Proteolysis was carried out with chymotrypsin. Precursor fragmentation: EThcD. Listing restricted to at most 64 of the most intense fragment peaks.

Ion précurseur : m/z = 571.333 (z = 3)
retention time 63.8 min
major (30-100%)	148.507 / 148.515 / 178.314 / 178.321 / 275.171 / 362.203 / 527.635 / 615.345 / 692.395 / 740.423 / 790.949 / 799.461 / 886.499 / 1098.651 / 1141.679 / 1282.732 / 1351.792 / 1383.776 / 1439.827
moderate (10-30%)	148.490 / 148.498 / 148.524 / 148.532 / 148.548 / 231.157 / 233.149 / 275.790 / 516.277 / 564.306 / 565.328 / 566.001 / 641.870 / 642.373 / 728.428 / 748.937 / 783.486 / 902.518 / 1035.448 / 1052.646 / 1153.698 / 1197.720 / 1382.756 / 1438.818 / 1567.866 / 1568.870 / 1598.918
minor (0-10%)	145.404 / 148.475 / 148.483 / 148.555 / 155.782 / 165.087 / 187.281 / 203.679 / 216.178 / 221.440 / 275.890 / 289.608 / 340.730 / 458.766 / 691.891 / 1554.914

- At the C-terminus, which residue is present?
  Leucine or isoleucine (L/I).

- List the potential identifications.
  KESGPVLVKPTETLTL - confident

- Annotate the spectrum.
  y2 233.149, c2 275.171, c3 362.203, c5 516.277, prec-H2O³⁺ 565.328, c6 615.345, c12²⁺ 641.870, c12²⁺ 13C 642.373, c13²⁺ 692.395, c7 728.428, b14²⁺ 740.423, c14²⁺ 748.937, b15²⁺ 790.949, c15²⁺ 799.461, z8 886.499, y8 902.518, c10 1052.646, z10 1098.651, c11 1153.698, z11 1197.720, c12 1282.732, z13 1351.792, c13 1383.776, z14 1438.818, z14+H 1439.827, z15 1567.866, z15+H 1568.870

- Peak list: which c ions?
  c2, c3, c5, c6, c7, c10, c11, c12, c13, c14 and c15.

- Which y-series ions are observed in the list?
  y2 and y8.